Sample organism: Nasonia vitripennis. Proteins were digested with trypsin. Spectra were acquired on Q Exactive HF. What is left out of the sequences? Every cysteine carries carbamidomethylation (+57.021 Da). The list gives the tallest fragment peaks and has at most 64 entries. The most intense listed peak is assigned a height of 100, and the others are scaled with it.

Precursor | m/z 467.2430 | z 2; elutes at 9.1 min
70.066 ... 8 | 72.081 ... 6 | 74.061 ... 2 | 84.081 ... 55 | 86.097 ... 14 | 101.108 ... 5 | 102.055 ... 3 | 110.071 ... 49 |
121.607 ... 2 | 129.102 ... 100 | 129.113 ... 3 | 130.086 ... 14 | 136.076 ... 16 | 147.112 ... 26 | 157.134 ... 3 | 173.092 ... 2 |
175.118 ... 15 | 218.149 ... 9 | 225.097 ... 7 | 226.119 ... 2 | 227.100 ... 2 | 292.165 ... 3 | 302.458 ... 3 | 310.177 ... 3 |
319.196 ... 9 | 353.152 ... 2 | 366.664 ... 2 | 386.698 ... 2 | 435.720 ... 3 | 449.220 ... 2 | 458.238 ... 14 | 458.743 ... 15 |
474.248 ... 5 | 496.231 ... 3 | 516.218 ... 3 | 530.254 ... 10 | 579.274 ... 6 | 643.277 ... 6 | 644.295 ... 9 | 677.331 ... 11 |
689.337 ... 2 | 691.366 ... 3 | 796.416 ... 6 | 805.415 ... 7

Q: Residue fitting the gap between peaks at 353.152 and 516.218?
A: The difference is 163.066, which corresponds to tyrosine (Y), residue mass 163.063.

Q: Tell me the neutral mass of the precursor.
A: 932.471 Da [(m/z − 1.00728) × 2].

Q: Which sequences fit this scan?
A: HSQYVTAK
Confidence: near certain

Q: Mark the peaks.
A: 72.081 [immonium V], 74.061 [immonium T], 84.081 [immonium K-NH3], 101.108 [immonium K], 110.071 [immonium H], 129.102 [y1-H2O], 130.086 [y1-NH3], 136.076 [immonium Y], 147.112 [y1], 218.149 [y2], 225.097 [b2], 319.196 [y3], 353.152 [b3], 458.238 [prec-H2O(2+)], 458.743 [prec-H2O(2+) 13C], 516.218 [b4], 796.416 [y7]

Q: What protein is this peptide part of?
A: Exocyst complex component 3 (100118777, A0A7M7G3I5), residues 109 to 116.

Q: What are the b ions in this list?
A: b2, b3 and b4.

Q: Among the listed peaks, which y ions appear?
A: y1, y2, y3 and y7.